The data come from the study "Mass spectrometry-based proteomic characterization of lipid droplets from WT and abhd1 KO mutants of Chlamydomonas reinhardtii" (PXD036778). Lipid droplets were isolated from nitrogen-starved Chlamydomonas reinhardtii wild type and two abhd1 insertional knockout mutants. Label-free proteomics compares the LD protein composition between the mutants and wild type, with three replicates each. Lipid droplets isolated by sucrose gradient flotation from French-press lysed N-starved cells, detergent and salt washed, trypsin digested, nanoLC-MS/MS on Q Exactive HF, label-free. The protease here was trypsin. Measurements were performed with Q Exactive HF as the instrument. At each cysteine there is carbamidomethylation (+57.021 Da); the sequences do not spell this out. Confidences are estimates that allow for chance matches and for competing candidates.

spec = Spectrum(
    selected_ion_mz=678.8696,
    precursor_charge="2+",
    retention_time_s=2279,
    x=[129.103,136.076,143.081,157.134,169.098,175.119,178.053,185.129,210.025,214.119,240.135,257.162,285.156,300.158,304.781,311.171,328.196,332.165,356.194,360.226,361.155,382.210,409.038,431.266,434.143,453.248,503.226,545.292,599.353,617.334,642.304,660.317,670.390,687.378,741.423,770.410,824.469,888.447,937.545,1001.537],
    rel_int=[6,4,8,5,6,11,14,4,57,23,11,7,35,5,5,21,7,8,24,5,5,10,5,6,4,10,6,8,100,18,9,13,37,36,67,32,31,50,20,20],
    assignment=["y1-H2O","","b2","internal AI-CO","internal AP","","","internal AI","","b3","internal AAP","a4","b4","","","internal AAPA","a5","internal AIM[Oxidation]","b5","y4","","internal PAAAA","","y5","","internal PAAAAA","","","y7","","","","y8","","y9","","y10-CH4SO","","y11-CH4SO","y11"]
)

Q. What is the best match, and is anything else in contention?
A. AAAAAIM[Oxidation]AAPAAAAAK (prob. 99%)

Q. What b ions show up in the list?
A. b2, b3, b4 and b5.

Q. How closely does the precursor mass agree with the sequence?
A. The error is +1.1 ppm relative to the theoretical m/z of 678.8688.

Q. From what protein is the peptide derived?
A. hexokinase (CHLRE_02g117500v5, A8JGU7), residues 599 to 614.